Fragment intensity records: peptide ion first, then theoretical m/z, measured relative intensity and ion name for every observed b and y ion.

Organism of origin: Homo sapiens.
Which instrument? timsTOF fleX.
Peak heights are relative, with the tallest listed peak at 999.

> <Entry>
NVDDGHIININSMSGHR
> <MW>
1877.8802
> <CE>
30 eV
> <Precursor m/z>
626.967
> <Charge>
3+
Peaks
638.253   666 b_6, 833.392   626 y_15²⁺, 882.926   999 y_16²⁺, 901.431   493 y_8, 978.464   719 b_9, 1015.474   280 y_9, 1091.548   346 b_10, 1128.558   346 y_10
END

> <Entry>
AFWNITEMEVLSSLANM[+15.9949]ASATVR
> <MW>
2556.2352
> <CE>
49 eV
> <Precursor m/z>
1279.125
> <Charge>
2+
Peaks
865.420   169 y_8, 936.457   999 y_9, 993.450   203 b_8, 1049.541   559 y_10, 1122.492   372 b_9, 1223.605   779 y_12
END

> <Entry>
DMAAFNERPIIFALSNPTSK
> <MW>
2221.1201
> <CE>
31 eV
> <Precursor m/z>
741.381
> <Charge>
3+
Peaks
536.217   190 b_5, 546.288   57 y_5, 703.350   51 b_12²⁺, 838.927   128 b_15²⁺, 843.962   260 y_15²⁺, 917.497   409 y_16²⁺, 935.404   109 b_8, 944.475   113 b_17²⁺,
953.015   631 y_17²⁺, 964.510   273 y_9, 988.534   999 y_18²⁺, 994.999   102 b_18²⁺, 1054.054   130 y_19²⁺, 1077.594   102 y_10, 1145.541   62 b_10, 1190.678   102 y_11
END

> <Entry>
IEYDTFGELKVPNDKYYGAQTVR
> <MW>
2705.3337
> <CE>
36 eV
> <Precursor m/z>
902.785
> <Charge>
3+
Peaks
755.886   519 y_13²⁺, 875.438   980 b_15²⁺, 956.970   941 b_16²⁺, 957.479   999 y_8, 969.508   596 y_17²⁺, 1085.574   903 y_9
END